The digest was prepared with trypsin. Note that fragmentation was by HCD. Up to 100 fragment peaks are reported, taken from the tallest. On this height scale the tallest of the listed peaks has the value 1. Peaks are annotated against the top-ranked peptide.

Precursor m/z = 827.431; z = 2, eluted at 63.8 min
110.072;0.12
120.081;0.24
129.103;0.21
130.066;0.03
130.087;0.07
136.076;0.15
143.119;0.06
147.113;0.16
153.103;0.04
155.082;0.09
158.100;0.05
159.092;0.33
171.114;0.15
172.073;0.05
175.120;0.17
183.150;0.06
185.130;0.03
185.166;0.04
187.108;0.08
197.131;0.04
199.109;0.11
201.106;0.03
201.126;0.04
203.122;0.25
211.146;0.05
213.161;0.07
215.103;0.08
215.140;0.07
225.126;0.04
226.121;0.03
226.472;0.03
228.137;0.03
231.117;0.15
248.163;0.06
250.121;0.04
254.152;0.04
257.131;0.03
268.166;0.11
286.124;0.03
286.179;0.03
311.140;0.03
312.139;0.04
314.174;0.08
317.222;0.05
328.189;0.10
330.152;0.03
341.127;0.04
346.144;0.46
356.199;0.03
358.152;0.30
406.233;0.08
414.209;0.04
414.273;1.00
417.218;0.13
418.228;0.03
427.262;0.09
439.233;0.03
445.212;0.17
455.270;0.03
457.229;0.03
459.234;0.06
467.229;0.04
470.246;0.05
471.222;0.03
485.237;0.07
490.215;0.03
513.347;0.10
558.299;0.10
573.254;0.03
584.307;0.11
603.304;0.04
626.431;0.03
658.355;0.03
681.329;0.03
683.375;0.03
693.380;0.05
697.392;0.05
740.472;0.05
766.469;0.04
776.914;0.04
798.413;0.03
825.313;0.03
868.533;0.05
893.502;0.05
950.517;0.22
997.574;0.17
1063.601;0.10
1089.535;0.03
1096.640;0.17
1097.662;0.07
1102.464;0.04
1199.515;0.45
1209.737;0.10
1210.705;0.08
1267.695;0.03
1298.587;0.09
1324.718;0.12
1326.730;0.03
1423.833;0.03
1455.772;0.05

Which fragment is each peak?
147.11 y1 +K
248.16 y2 +T
406.23 y4 +SA
693.38 y7 +SSL
893.50 y9 +SL
950.52 y10 +G
1063.60 y11 +L
1267.70 y13 +GF
1324.72 y14 +G
1455.77 y15 +M
776.91 y16++ +P
199.11 b2 +TP
330.15 b3 +M
129.10 y1-H2O
130.09 y1-NH3
312.14 b3-H2O
573.25 b6-H2O
171.11 a2
120.08 immonium F

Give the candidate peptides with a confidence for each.
TPMGGFLGSLSSLSATK (high, 99%)

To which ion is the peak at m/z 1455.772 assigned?
The m/z 1455.772 peak is y15, meaning the last 15 residues (MGGFLGSLSSLSATK), charge 1+.